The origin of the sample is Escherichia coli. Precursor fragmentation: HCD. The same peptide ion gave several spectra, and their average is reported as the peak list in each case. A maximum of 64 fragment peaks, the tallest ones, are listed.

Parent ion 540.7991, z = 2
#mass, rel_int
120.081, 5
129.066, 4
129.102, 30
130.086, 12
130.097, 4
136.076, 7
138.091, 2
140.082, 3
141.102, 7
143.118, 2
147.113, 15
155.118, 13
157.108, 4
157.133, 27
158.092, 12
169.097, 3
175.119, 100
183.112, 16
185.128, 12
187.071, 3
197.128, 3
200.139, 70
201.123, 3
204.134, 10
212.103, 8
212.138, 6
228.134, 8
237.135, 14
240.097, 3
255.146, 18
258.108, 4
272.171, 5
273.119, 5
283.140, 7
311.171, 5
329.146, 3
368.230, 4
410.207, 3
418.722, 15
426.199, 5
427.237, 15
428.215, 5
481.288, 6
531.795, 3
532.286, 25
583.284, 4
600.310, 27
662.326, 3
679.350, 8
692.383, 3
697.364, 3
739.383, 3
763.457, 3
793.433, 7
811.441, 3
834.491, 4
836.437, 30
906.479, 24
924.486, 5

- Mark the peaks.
  y1 (175.119) | a2 (200.139) | y7-NH3 (836.437) | y5 (600.310) | precursor-NH3 2+ (532.286) | b8 (906.479) | y7-NH3 2+ (418.722) | y7 2+ (427.237) | y1-NH3 (158.092) | int(PN) (212.103) | b2 (228.134) | int(PRPNVD) (679.350) | b4 (481.288) | int(PNVD) (426.199) | y2-NH3 (273.119) | int(PNV) (311.171) | y1-H2O (157.108) | y5-NH3 (583.284) | y6-NH3 (739.383) | precursor-H2O 2+ (531.795) | int(NVD) (329.146) | b6 (692.383)

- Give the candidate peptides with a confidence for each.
  NLPRPNVDR - 0.99